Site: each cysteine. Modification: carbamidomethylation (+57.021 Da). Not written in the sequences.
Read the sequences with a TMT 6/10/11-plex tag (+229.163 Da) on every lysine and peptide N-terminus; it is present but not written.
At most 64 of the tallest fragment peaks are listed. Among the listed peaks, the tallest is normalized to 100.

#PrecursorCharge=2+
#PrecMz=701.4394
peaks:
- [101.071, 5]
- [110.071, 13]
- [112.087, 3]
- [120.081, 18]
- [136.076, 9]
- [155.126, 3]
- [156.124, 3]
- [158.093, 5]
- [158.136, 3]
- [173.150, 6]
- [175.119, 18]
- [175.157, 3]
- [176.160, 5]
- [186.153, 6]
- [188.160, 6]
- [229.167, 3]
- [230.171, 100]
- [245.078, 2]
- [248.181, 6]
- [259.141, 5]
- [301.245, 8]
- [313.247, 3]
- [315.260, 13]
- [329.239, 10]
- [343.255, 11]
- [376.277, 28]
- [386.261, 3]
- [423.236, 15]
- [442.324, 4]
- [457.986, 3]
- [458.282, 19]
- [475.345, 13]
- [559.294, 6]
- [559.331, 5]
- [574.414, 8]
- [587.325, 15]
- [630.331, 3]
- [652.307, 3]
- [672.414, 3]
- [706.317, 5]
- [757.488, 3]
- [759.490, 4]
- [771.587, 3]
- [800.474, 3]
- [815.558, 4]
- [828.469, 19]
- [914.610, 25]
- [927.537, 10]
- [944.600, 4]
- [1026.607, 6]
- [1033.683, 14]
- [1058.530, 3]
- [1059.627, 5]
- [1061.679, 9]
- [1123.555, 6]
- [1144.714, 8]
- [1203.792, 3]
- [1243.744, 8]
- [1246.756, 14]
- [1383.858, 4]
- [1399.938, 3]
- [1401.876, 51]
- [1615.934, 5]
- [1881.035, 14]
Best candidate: IDELQVVK - near certain
Modified residues: only the fixed ones | Precursor error: -0.2 ppm | Intensity explained: 51% | Bond coverage: 6 of 7 | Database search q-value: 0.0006 | Protein match: E3 ubiquitin-protein ligase UBR5 (UBR5, O95071) | Taxon: Homo sapiens
Interpreted peaks:
230.171  intact tag
1401.876  parent
376.277  y1
458.282  b2
828.469  b5
587.325  b3
475.345  y2
315.260  a1
343.255  b1
927.537  b6
574.414  y3
1026.607  b7
559.331  a3
1059.627  y7
101.071  Q immonium
815.558  y5
944.600  y6
800.474  a5

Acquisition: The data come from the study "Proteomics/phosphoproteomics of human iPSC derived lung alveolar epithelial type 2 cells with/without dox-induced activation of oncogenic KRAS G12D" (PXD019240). The sample under study is from Homo sapiens. Proteolytic enzyme: trypsin. Instrument for these spectra: Q Exactive HF-X. Fragment peaks have been charge-reduced to 1+ wherever their charge could be determined.